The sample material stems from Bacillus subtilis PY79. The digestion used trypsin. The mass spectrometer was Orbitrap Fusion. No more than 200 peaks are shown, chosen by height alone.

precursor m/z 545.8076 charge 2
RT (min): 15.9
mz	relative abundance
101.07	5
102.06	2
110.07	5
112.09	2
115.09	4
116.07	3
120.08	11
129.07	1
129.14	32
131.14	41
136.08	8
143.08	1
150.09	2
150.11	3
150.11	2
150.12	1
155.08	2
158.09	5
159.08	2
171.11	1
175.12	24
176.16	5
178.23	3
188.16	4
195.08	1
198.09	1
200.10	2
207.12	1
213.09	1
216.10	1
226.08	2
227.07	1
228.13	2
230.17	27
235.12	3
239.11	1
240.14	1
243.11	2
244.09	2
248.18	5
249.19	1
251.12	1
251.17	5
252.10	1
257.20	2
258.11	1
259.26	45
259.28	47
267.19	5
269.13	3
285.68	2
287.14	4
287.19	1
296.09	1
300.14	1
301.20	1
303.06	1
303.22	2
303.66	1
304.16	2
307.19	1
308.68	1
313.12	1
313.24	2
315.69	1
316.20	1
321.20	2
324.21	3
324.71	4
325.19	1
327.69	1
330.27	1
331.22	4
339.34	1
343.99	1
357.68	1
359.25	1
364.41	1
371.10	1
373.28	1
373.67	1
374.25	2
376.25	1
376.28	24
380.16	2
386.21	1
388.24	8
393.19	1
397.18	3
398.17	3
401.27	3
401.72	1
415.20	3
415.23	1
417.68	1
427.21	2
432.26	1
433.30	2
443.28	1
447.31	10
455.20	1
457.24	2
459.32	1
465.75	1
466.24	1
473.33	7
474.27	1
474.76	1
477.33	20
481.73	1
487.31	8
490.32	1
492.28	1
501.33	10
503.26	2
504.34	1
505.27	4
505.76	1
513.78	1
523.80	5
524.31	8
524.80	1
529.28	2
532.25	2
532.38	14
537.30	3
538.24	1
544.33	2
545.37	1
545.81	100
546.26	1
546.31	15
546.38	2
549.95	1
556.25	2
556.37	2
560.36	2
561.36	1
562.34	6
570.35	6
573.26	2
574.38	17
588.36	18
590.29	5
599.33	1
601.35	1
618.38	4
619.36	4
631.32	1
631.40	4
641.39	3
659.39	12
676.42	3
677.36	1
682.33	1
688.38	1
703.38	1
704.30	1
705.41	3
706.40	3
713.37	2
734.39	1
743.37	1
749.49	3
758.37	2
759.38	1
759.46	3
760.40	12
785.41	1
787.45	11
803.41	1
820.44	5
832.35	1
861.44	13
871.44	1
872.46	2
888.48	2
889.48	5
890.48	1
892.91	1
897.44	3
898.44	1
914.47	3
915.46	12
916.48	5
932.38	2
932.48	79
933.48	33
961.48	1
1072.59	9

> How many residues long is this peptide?
Peptide length = 8 residues.

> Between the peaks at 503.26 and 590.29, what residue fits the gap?
Gap 87.03: serine (S), residue mass 87.03.

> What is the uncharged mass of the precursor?
Evaluating 2 × (m/z − 1.00728) gives 1089.601 Da.

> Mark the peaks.
y1 at 175.12; y2 at 304.16; y4 at 503.26; y5 at 590.29; y6 at 703.38; y7 at 760.40; b1 at 331.22; b2 at 388.24; b3 at 501.33; b4 at 588.36; b5 at 659.39; b6 at 787.45; y1-NH3 at 158.09; y2-NH3 at 287.14; y3-NH3 at 415.20; y5-NH3 at 573.26; y7-NH3 at 743.37; b4-H2O at 570.35; b5-H2O at 641.39; a1 at 303.22; a3 at 473.33; a4 at 560.36; a5 at 631.40; a6 at 759.46; parent++ at 545.81; imm. Q at 101.07; imm. E at 102.06; imm. R-NH3 at 112.09; intact tag at 230.17; reporter ion at 129.14; reporter ion at 131.14; parent++ isotope at 546.31

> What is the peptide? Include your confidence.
{"(+229.16)-TGISAQER": "99%"}

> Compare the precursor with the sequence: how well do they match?
That is an error of +2.3 ppm, since the calculated m/z is 545.8063.

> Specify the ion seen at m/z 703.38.
For m/z 703.38, the assignment is y6: the last 6 residues (ISAQER), charge 1+.

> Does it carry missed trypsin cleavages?
No site was missed.